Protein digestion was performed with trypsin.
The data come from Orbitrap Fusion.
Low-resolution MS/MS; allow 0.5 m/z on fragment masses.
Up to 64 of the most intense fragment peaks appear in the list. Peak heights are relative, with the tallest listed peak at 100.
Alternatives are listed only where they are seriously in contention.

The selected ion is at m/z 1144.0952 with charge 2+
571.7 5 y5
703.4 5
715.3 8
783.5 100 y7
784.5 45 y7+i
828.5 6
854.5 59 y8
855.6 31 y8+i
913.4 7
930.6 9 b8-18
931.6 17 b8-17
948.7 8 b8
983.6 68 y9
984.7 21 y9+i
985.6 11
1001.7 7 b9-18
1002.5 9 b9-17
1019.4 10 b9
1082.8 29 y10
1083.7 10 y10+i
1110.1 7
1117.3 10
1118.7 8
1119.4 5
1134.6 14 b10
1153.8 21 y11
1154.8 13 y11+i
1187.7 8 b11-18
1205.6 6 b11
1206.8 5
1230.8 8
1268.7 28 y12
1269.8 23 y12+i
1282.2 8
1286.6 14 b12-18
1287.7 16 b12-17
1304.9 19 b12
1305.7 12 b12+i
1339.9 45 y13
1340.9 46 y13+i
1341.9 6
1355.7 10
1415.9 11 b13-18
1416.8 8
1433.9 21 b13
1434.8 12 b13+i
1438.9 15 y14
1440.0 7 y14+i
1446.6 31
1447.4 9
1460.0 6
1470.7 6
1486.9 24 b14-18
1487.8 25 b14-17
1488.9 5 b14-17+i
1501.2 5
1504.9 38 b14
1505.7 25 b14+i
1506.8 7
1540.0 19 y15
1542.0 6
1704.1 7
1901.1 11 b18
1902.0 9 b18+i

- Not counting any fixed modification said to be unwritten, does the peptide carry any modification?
  Nope.

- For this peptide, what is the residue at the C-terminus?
  Arginine [R].

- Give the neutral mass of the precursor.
  2286.176 Da, i.e. (m/z − 1.00728) × 2.

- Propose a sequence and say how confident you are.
  LLDENYTVADAVEAPDAILVR
How sure: 99%

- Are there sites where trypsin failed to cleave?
  None were missed.

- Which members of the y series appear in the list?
  y5, y7, y8, y9, y10, y11, y12, y13, y14 and y15.

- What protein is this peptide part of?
  D-3-phosphoglycerate dehydrogenase (B2M23_00270, A0AAC9W1P4), residues 18 to 38; the same sequence is also encoded elsewhere (other genes: 1).

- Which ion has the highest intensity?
  The m/z 783.5 peak is y7, meaning the last 7 residues (PDAILVR), charge 1+.